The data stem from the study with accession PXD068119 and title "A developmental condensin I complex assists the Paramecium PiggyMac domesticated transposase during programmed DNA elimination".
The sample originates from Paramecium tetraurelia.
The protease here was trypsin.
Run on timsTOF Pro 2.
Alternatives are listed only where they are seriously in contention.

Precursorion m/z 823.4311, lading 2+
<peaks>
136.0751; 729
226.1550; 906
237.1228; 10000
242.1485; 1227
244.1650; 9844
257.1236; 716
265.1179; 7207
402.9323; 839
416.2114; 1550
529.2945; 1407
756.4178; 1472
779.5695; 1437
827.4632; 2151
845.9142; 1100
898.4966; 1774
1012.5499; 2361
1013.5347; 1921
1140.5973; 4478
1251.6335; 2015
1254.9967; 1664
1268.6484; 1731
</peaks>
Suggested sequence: TYLQQNAANLLGDPK, probability 99%
PTMs: none; Monoisotopic mass: 1644.8471 Da; Backbone bonds with an ion: 10 of 14; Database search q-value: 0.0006; Organism: Paramecium tetraurelia; Precursor neutral mass: 1644.848 Da
Interpreted peaks: 136.0751 = immonium Y; 226.1550 = y2-H2O; 237.1228 = a2; 242.1485 = LQ internal; 244.1650 = y2; 257.1236 = QQ internal; 265.1179 = b2; 416.2114 = y4; 529.2945 = y5; 756.4178 = y7; 827.4632 = y8; 898.4966 = y9; 1012.5499 = y10; 1140.5973 = y11; 1251.6335 = y12-NH3; 1268.6484 = y12